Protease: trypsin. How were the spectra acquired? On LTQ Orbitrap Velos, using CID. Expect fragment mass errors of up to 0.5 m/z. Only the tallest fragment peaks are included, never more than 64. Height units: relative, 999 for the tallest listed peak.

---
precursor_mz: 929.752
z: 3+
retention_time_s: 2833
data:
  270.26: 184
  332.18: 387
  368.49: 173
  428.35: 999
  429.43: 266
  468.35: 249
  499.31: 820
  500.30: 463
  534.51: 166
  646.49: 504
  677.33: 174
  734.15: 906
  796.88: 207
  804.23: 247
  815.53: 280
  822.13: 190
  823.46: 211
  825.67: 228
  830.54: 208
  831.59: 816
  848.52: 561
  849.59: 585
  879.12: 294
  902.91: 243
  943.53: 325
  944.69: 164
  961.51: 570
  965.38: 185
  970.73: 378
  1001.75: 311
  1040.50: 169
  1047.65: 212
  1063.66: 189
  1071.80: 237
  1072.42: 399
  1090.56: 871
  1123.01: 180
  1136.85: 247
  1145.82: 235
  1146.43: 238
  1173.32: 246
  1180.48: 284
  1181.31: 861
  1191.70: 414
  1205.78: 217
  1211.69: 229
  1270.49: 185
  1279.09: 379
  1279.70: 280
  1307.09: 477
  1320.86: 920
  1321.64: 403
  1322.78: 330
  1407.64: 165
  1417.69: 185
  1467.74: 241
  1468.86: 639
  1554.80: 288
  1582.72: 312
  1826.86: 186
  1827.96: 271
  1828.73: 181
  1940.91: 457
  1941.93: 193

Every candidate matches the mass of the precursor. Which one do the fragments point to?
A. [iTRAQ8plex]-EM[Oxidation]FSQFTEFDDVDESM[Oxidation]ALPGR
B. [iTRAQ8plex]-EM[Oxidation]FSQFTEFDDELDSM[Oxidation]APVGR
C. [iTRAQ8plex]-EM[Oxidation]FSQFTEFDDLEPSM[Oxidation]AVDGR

It is B, [iTRAQ8plex]-EM[Oxidation]FSQFTEFDDELDSM[Oxidation]APVGR.

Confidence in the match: very high
Peak annotations: y4 428.35, y4 M+1 429.43, y5 499.31, y6 646.49, b4 815.53, y8-H2O 830.54, y8 848.52, y15 2+ or b11 2+ 849.59, b5 943.53, b5 M+1 944.69, y9 961.51, b13 2+ 970.73, b15 2+ 1071.80, y10 or b6 1090.56, b17 2+ 1180.48, b7 1191.70, y11 1205.78, b20 2+ 1307.09, b8 or y12 1320.86, y13 or b9 1467.74, b10 1582.72, b12 1826.86